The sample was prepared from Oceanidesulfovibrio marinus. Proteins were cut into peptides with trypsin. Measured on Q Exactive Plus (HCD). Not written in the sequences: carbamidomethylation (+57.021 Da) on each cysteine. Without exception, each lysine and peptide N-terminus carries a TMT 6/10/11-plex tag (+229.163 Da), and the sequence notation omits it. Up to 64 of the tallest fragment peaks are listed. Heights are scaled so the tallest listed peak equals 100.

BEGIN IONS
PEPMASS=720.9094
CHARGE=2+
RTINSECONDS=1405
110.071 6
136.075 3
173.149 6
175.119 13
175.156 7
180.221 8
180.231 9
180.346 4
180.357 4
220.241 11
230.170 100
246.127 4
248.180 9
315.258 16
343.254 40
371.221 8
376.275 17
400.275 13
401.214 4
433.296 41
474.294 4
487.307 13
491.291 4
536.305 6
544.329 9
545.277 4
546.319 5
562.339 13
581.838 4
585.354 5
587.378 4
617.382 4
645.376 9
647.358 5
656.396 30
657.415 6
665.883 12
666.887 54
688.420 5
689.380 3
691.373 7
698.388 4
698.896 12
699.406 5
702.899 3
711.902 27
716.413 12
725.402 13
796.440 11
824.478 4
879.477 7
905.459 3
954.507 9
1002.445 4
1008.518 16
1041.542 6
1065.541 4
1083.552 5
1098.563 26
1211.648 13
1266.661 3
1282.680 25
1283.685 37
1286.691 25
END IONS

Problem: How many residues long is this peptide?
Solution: The peptide is 10 residues long.

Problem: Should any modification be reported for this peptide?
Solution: None to report.

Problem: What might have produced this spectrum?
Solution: LGSGTAYEGK
Estimated probability: 99%
Also possible: none

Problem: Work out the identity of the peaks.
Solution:
136.075 → immonium Y
230.170 → intact tag
315.258 → a1
343.254 → b1
376.275 → y1
400.275 → b2
433.296 → y2
487.307 → b3
544.329 → b4
562.339 → y3
617.382 → a5
645.376 → b5
688.420 → a6
711.902 → parent-H2O++
716.413 → b6
725.402 → y4
796.440 → y5
879.477 → b7
954.507 → y7
1008.518 → b8
1041.542 → y8
1065.541 → b9
1098.563 → y9

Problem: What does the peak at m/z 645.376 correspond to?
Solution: The ion observed at m/z 645.376 is b5. It represents the first 5 residues (LGSGT), charge 1+.

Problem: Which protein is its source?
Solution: Polymer-forming cytoskeletal protein (DQK91_04625, A0A6P1ZJQ1), residues 10 to 19.

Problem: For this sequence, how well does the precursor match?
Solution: The computed m/z is 720.9086; the error is therefore +1.1 ppm.

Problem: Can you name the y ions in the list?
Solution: y1, y2, y3, y4, y5, y7, y8 and y9.